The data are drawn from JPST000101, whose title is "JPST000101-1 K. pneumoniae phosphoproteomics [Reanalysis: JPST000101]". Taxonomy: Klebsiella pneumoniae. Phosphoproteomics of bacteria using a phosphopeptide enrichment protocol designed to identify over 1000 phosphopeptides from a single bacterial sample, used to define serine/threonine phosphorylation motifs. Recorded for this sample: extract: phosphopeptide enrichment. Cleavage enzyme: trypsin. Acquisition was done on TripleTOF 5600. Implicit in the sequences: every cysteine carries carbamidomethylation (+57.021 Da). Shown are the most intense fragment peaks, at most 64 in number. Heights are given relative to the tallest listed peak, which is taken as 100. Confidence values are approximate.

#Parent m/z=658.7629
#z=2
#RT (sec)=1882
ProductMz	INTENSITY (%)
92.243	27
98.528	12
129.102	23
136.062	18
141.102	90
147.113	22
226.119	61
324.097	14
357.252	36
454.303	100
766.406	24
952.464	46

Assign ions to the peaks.
y1-H2O 129.102
y1 147.113
b3-H3PO4 226.119
b3 324.097
y3 357.252
y4 454.303
y7-H3PO4 766.406
y9-H3PO4 952.464

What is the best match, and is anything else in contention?
1. S[+79.9663]VGEDS[+79.9663]QPPLK [secure, 99%]

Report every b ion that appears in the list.
b3.

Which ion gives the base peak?
Peak at m/z 454.303, assigned y4: the last 4 residues (PPLK), charge 1+.

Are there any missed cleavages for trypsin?
Zero missed sites.